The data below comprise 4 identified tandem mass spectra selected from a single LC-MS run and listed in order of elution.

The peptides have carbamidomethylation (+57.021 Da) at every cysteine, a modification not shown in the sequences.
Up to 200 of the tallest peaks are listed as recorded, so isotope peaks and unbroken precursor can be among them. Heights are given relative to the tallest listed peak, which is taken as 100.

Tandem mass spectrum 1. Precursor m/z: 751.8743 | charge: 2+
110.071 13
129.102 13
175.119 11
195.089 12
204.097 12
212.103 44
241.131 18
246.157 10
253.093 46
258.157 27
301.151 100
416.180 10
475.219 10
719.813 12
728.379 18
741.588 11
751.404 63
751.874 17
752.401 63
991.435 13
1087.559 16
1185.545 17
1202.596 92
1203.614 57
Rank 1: TRPMNKPVYDPNA
ID confidence: 90%
Ion assignments: y2 204.10; y3 301.15; y4 416.18; b2 258.16; b6 728.38; b9 1087.56; b10 1202.60; b2-NH3 241.13; parent^2 751.87; PN internal 212.10; PVYD internal 475.22

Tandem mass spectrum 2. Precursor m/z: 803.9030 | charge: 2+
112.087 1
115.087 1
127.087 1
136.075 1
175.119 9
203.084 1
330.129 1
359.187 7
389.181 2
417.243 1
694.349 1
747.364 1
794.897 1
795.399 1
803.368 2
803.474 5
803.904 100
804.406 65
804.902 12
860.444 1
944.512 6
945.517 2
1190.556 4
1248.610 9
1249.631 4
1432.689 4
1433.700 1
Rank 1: AMRPYQLSNELER
ID confidence: 99%
Ion assignments: y1 175.12; y3 417.24; y10 1248.61; b2 203.08; b3 359.19; b6 747.36; b7 860.44; b10 1190.56; b12 1432.69; y11-NH3^2 694.35; parent-H2O^2 794.90; parent-NH3^2 795.40; parent^2 803.90; PYQ internal 389.18; imm(R-NH3) 112.09; imm(Y) 136.08; parent^2 M+1 804.41; parent^2 M+2 804.90; b12 M+1 1433.70

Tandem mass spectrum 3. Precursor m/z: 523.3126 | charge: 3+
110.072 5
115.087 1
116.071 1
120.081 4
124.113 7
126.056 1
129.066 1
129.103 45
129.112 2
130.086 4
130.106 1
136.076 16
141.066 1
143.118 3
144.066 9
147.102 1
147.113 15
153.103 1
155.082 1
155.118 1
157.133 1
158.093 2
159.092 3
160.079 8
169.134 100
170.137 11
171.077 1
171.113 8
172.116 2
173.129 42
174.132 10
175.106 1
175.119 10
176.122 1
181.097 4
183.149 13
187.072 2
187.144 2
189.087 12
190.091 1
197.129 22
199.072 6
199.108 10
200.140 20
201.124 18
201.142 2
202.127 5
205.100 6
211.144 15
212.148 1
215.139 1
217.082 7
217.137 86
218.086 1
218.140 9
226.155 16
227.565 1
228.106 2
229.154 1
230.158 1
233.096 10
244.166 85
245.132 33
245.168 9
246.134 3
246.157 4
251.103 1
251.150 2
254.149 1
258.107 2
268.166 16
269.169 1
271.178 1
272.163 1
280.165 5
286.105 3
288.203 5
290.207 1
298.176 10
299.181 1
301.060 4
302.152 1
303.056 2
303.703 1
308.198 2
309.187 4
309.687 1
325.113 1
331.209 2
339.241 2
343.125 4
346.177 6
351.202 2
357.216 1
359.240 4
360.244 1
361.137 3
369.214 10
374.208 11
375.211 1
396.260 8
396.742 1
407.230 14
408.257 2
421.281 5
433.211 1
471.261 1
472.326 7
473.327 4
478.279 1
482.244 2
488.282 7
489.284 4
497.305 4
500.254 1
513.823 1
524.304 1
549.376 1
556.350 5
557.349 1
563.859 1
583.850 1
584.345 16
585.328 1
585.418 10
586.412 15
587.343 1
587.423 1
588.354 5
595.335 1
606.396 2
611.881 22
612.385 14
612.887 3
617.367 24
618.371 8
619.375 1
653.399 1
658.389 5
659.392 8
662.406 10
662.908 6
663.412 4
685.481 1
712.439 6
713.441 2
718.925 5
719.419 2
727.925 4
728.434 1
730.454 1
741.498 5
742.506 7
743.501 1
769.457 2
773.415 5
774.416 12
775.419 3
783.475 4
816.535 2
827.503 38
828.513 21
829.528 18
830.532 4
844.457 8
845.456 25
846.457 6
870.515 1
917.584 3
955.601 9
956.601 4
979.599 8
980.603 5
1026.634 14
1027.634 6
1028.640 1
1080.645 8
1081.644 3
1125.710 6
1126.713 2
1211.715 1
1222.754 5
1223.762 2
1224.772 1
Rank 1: IMTPVAKPLPLYPK
ID confidence: 99%
Ion assignments: y1 147.11; y2 244.17; y3 407.23; y5 617.37; y5^2 309.19; y6 730.45; y7 827.50; y8 955.60; y9 1026.63; y9^2 513.82; y10 1125.71; y11 1222.75; y11^2 611.88; y11^3 408.26; y12^2 662.41; y13^2 727.93; b2 245.13; b3 346.18; y1-H2O 129.10; y1-NH3 130.09; y2-H2O 226.16; y6-NH3^2 357.22; y12-H2O^2 653.40; y13-H2O^2 718.93; a2 217.14; PVA internal 268.17; TPV-H2O internal 280.17; TPV internal 298.18; PLP internal 308.20; KPL internal 339.24; TPVA internal 369.21; PLY internal 374.21; PVAK internal 396.26; PLPL internal 421.28; PLYP internal 471.26; PLPLY internal 584.35; PVAKPL internal 606.40; imm(Y) 136.08; y1-H2O M+1 130.11; a2 M+1 218.14; y2 M+1 245.17; b2 M+1 246.13; PVA internal M+1 269.17; TPV internal M+1 299.18; y5^2 M+1 309.69; PLY internal M+1 375.21; y11^2 M+1 612.39; y11^2 M+2 612.89; y5 M+1 618.37; y5 M+2 619.38; y12^2 M+1 662.91; y12^2 M+2 663.41; y7 M+1 828.51; y8 M+1 956.60; y9 M+1 1027.63; y9 M+2 1028.64; y10 M+1 1126.71; y11 M+1 1223.76; y11 M+2 1224.77

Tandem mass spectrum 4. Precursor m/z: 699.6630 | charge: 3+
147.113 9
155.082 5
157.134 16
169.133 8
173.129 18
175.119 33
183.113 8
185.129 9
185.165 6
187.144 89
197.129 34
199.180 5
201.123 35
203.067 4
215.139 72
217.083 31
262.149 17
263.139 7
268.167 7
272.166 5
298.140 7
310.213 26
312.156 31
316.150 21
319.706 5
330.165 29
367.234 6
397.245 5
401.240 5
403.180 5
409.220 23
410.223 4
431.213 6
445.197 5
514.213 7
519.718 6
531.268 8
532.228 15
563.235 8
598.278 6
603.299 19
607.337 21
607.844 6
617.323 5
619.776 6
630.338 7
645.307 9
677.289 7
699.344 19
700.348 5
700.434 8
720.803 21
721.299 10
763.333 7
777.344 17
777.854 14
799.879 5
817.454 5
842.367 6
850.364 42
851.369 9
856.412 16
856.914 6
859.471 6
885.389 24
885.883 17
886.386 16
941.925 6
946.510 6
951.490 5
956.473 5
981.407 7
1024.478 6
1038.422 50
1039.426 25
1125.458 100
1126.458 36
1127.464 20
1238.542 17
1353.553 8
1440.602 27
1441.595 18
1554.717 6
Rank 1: ITISELSDISGMSCGHFSR
ID confidence: 99%
Ion assignments: y1 175.12; y2 262.15; y3 409.22; y5 603.30; y6 763.33; y7 850.36; y8 981.41; y9 1038.42; y9^2 519.72; y10 1125.46; y10^2 563.24; y11 1238.54; y11^2 619.78; y12 1353.55; y12^2 677.29; y13 1440.60; y13^2 720.80; y14^2 777.34; y16^2 885.39; y17^2 941.93; b2 215.14; b2-H2O 197.13; b3-H2O 310.21; b4-H2O 397.25; a2 187.14; IS-CO internal 173.13; IS-H2O internal 183.11; IS internal 201.12; SD internal 203.07; SE internal 217.08; LSD-H2O internal 298.14; ISE-H2O internal 312.16; LSD internal 316.15; ISE internal 330.17; SDIS internal 403.18; TISE internal 431.21; ELSD internal 445.20; y3 M+1 410.22; y13^2 M+1 721.30; y7 M+1 851.37; y16^2 M+1 885.88; y16^2 M+2 886.39; y9 M+1 1039.43; y10 M+1 1126.46; y10 M+2 1127.46; y13 M+1 1441.60

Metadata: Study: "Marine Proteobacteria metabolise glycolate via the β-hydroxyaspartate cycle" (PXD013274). Source organism: Paracoccus denitrificans PD1222. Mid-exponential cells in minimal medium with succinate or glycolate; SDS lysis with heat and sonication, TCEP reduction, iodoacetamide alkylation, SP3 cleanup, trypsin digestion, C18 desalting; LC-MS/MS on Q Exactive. Conditions of this sample: strain: PD1222; material: cells; time: mid-exponential phase; extract: SDS lysate, tryptic peptides (SP3). The digestion used trypsin. Measured on Q Exactive.